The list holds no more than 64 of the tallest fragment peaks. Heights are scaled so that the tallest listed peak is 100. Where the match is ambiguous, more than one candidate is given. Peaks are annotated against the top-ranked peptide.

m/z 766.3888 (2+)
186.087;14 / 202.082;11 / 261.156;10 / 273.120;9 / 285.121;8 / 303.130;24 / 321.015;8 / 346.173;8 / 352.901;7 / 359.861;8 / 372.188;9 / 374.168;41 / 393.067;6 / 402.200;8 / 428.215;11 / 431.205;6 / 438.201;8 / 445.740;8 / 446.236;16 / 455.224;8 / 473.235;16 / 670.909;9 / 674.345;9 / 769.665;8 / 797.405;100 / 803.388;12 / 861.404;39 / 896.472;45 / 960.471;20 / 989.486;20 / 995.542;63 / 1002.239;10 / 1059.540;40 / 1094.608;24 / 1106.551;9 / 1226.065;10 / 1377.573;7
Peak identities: 861.404 is y7 | 431.205 is y7++ | 960.471 is y8 +V | 1059.540 is y9 +V | 303.130 is b3 +TSN | 374.168 is b4 +A | 473.235 is b5 +V | 797.405 is y7-CH4SO | 896.472 is y8-CH4SO | 995.542 is y9-CH4SO | 1094.608 is y10-CH4SO | 285.121 is b3-H2O | 455.224 is b5-H2O | 346.173 is a4 | 273.120 is int(SNA) | 372.188 is int(SNAV)
Leading candidate: TSNAVVVPM[+15.9949]QAGWR (90%)
Elemental formula: C66H106N20O20S; Precursor error: +1.1 ppm; Backbone bonds with an ion: 5 of 13; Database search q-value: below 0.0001; Source protein: mannose-1-phosphate guanylyltransferase (CT0309, Q8KFL7); Position in protein: 257-270; Taxon: Chlorobaculum tepidum; Neutral mass: 1530.763 Da; Residues whose order the peaks leave open: T1-N3, P8-R14
Further peaks fit a co-eluting peptide: AGYGSGMGGGTGAGAGVSVEDIGQGGK (3+, m/z 766.35): 261.156 is y3 | 446.236 is y5 | 674.345 is y7 | 803.388 is y8 | 989.486 is y10

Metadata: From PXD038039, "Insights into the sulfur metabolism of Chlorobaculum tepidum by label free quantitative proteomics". The sample under study is from Chlorobaculum tepidum TLS. Sample details: material: whole cell lysate; time: 40 hours post incubation. Protease: trypsin. Fragmentation by HCD.